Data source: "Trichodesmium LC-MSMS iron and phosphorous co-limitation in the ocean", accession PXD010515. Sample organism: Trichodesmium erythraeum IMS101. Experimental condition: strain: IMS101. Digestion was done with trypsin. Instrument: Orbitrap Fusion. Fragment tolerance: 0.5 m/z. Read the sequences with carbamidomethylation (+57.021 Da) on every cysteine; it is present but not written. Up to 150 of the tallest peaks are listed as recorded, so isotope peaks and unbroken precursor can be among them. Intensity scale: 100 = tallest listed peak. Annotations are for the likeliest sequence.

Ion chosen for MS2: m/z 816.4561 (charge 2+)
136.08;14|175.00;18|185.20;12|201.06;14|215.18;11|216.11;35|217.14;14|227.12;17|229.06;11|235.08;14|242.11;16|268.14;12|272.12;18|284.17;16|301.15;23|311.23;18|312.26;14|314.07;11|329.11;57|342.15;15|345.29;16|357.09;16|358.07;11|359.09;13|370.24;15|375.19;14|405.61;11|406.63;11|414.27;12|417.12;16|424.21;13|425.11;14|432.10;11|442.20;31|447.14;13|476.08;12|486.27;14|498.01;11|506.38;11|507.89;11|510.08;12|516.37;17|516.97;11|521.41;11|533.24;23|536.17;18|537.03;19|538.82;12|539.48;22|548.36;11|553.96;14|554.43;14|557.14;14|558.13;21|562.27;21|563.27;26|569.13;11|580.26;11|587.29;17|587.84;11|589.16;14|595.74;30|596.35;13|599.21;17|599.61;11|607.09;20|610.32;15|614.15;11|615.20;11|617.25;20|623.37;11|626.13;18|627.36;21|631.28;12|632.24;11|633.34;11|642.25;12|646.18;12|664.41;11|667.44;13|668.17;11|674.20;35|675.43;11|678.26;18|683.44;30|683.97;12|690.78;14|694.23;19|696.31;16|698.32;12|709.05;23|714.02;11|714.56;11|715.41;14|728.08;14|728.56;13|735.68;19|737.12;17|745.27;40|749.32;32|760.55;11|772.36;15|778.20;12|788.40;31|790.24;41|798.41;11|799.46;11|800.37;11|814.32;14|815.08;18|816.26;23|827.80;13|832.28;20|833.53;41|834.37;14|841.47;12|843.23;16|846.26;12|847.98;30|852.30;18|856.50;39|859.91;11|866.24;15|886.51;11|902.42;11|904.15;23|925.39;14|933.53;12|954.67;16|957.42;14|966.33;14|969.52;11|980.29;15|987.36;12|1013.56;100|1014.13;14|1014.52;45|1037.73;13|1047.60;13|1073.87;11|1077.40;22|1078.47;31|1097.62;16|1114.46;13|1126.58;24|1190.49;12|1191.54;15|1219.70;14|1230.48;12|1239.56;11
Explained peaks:
562.27	y6
833.53	y9 +SAL
1077.40	y11 +PM(ox)
1190.49	y12 +L
216.11	b2 +NT
329.11	b3 +L
442.20	b4 +I
886.51	b8
957.42	b9 +A
424.21	b4-18
425.11	b4-17
301.15	a3
834.37	y9 13C
Best hit: NTLILPM(ox)SALVASGTK
Confidence: fairly confident
Other contenders: none found
Elemental formula: C71H126N18O23S; Calculated mass: 1630.8964 Da; Cleavages seen: 8 of 15; Protein match: Methyltransferase type 11 (Tery_1067, Q116Y8); Residues: 256-271; Taxon: Trichodesmium erythraeum; Order not shown by the fragments: N1-T2, P6-M7, V11-K16